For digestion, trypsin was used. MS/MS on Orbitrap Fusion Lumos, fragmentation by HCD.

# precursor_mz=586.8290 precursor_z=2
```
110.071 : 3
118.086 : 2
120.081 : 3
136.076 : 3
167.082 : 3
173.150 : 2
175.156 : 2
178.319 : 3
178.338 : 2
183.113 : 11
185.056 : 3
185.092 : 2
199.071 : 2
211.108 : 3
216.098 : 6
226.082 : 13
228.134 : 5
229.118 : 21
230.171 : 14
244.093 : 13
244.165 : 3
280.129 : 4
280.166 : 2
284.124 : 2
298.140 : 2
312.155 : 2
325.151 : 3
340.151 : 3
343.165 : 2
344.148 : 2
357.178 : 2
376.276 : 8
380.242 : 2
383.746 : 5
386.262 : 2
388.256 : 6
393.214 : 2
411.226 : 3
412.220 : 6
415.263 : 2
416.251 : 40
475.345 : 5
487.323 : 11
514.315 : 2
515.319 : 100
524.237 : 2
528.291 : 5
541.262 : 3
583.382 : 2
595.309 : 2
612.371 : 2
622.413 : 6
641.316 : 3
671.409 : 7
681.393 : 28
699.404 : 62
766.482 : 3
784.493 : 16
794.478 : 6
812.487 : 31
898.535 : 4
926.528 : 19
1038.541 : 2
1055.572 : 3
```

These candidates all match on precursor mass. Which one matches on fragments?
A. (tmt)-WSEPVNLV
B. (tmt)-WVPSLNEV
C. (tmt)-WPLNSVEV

Final answer: B, (tmt)-WVPSLNEV.

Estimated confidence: 99%
Annotation: 515.319: b2; 699.404: b4; 416.251: b1; 812.487: b5; 681.393: b4-H2O; 229.118: y2-H2O; 926.528: b6; 784.493: a5; 230.171: tag ion; 244.093: int. NE; 226.082: int. NE-H2O; 487.323: a2; 671.409: a4; 794.478: b5-H2O; 216.098: int. NE-CO; 388.256: a1; 412.220: int. PSLN; 228.134: int. LN; 898.535: a6; 167.082: int. PS-H2O; 1055.572: b7; 641.316: y6-NH3; 541.262: int. PSLNE; 185.092: int. PS; 118.086: y1; 612.371: b3; 1038.541: b7-NH3; 343.165: y3-H2O; 357.178: int. LNE; 344.148: y3-NH3